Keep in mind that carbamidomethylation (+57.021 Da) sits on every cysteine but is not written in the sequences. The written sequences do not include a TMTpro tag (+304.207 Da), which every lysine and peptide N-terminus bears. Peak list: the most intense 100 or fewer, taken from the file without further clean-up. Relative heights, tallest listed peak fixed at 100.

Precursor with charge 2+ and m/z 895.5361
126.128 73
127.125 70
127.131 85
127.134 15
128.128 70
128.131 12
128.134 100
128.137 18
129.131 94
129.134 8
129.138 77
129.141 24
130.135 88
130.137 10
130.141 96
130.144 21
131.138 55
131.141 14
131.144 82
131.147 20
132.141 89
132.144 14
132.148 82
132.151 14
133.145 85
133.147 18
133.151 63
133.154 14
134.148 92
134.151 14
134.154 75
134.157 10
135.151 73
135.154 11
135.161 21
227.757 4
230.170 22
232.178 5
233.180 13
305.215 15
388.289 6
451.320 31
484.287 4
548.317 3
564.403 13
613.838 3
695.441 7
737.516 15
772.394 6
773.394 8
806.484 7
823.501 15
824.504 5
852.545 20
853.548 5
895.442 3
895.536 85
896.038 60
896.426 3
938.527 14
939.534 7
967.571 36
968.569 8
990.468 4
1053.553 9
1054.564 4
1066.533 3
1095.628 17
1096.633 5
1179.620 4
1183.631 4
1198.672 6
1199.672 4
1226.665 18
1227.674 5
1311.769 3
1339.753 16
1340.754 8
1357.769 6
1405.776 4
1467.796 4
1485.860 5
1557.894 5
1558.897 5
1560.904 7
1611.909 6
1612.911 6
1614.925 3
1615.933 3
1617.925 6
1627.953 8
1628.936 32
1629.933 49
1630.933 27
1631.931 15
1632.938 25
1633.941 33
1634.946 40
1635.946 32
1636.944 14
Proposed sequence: KDDQMLK
Assignment confidence: 99%
Close rivals: none in contention
PTMs: only the fixed ones
Formula: C60[13C]21H139N13[15N]6O22S
Calculated mass: 1789.0589 Da
Error: -0.7 ppm
Cleavages seen: 6 of 6
Protein: Importin subunit alpha-1 (KPNA2, P52292)
Position in protein: 43-49
Species: Homo sapiens
Neutral mass: 1789.058 Da
Stretches of unproven order: none
Peak assignments:
126.128,tag reporter
127.125,tag reporter
127.131,tag reporter
127.134,tag reporter
128.128,tag reporter
128.131,tag reporter
128.134,tag reporter
128.137,tag reporter
129.131,tag reporter
129.134,tag reporter
129.138,tag reporter
129.141,tag reporter
130.135,tag reporter
130.137,tag reporter
130.141,tag reporter
130.144,tag reporter
131.138,tag reporter
131.141,tag reporter
131.144,tag reporter
131.147,tag reporter
132.141,tag reporter
132.144,tag reporter
132.148,tag reporter
132.151,tag reporter
133.145,tag reporter
133.147,tag reporter
133.151,tag reporter
133.154,tag reporter
134.148,tag reporter
134.151,tag reporter
134.154,tag reporter
134.157,tag reporter
135.151,tag reporter
135.154,tag reporter
135.161,tag reporter
305.215,intact tag
451.320,y1
548.317,b4²⁺
564.403,y2
613.838,b5²⁺
695.441,y3
737.516,b1
806.484,y4-NH3
823.501,y4
824.504,y4 iso1
852.545,b2
853.548,b2 iso1
895.536,prec²⁺
896.038,prec²⁺ iso1
938.527,y5
939.534,y5 iso1
967.571,b3
968.569,b3 iso1
1053.553,y6
1054.564,y6 iso1
1095.628,b4
1096.633,b4 iso1
1198.672,a5
1199.672,a5 iso1
1226.665,b5
1227.674,b5 iso1
1339.753,b6
1340.754,b6 iso1

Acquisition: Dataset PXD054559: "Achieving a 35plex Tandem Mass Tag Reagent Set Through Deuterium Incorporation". Sample origin: Homo sapiens. Experimental condition: material: cells. The enzyme used for digestion was trypsin. Ions fragmented via HCD.